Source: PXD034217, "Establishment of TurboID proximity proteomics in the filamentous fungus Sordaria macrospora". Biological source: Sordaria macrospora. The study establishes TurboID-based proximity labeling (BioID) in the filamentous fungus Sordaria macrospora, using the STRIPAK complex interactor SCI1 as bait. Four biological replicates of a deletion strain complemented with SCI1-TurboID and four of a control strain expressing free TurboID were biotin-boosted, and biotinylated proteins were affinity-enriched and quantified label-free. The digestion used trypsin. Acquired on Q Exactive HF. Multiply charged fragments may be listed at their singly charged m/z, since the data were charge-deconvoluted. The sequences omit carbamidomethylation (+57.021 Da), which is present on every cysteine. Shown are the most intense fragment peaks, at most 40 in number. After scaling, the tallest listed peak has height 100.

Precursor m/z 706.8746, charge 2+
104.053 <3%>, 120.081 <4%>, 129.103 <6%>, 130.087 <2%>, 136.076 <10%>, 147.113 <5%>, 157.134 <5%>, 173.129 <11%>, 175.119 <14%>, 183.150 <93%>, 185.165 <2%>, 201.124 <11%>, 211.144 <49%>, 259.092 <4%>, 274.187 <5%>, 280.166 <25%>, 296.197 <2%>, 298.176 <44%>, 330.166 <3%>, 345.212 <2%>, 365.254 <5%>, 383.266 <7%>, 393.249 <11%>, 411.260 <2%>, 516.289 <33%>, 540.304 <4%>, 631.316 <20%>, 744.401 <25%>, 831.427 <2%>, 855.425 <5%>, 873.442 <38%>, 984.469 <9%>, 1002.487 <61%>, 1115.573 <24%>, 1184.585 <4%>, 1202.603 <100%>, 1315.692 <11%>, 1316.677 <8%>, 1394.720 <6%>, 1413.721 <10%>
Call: PLSIEELDNQVR
Estimated probability: 99%
Close rivals: nothing close
Calculated monoisotopic mass: 1411.7307 Da; Error: +2.8 ppm; Share of listed intensity explained: 90%; Bonds covered: 10 of 11; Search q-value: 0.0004; From protein: Importin N-terminal domain-containing protein (SMACR_02502, A0A8S8ZG42); Location: 2-13; Protein's organism: Sordaria macrospora
Assignments:
173.129,internal LS-CO
175.119,y1
183.150,a2
201.124,internal LS
211.144,b2
259.092,internal EE
274.187,y2
280.166,b3-H2O
298.176,b3
330.166,internal SIE
383.266,a4
393.249,b4-H2O
411.260,b4
516.289,y4
540.304,b5
631.316,y5
744.401,y6
855.425,y7-H2O
873.442,y7
984.469,y8-H2O
1002.487,y8
1115.573,y9
1184.585,y10-H2O
1202.603,y10
1315.692,y11